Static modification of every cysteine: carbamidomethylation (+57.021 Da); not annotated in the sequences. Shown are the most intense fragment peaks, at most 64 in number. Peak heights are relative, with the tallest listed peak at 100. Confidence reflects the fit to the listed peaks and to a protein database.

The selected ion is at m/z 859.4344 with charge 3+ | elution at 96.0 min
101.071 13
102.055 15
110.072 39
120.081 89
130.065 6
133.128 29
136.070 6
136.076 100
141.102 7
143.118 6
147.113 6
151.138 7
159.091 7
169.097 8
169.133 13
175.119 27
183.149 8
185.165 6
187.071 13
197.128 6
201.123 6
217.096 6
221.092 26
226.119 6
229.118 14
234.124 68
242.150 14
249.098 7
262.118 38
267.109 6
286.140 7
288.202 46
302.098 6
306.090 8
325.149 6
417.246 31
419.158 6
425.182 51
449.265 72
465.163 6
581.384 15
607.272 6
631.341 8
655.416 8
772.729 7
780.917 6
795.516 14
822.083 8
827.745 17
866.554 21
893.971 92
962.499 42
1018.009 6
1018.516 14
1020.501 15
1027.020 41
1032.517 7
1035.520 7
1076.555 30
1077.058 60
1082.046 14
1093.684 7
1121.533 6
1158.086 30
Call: NFYVEHPEVARLTPYEVDELR
Confidence: 0.99
Molecular formula: C117H174N30O36; Matched intensity: 67%; Bond coverage: 11 of 20; Species: Homo sapiens; Observed mass: 2575.281 Da
Labelled peaks: y1 at 175.119, y2 at 288.202, y3 at 417.246, y5 at 631.341, y8 at 1020.501, y13 2+ at 780.917, y15 2+ at 893.971, y16 2+ at 962.499, y17 2+ at 1027.020, y18 2+ at 1076.555, y19 2+ at 1158.086, b2 at 262.118, b3 at 425.182, y17-H2O 2+ at 1018.009, y17-NH3 2+ at 1018.516, a2 at 234.124, int. VE-CO at 201.123, int. VE at 229.118, int. EH-H2O at 249.098, int. EH at 267.109, immonium E at 102.055, immonium H at 110.072, immonium F at 120.081, immonium Y at 136.076, y18 2+ isotope at 1077.058

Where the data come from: Sample: Homo sapiens. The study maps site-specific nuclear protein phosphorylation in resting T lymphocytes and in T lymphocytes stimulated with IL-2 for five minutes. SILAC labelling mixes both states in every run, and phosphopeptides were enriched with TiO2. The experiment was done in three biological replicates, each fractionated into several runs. Enzymatic digestion was performed using trypsin. Fragmented by HCD.